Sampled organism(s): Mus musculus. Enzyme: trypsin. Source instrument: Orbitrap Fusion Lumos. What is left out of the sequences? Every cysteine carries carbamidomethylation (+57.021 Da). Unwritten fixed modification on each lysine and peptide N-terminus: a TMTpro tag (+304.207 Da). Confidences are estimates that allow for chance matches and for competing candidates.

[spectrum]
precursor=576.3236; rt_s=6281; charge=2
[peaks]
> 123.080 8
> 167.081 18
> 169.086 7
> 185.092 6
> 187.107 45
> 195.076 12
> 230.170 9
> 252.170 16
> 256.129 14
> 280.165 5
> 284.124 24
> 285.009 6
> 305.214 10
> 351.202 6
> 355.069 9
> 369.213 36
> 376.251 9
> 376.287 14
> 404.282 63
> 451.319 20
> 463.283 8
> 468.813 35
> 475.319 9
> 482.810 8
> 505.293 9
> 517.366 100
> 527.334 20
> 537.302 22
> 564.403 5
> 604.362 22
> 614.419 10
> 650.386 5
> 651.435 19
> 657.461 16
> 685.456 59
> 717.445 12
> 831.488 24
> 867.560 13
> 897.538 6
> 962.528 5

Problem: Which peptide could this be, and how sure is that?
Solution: VLPALS[+79.9663]PA
Reliability: 99%

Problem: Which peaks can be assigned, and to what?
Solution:
| m/z | ion |
|---|---|
| 187.107 | y2 |
| 256.129 | y3-H3PO4 |
| 305.214 | tag ion |
| 369.213 | y4-H3PO4 |
| 376.287 | a1 |
| 404.282 | b1 |
| 517.366 | b2 |
| 527.334 | parent-H3PO4²⁺ |
| 537.302 | y6-H3PO4 |
| 614.419 | b3 |
| 650.386 | y7-H3PO4 |
| 657.461 | a4 |
| 685.456 | b4 |
| 867.560 | b6-H3PO4 |

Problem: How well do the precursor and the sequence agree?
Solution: Calculated m/z 576.3235 implies an error of +0.2 ppm.

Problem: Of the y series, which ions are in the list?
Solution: y2.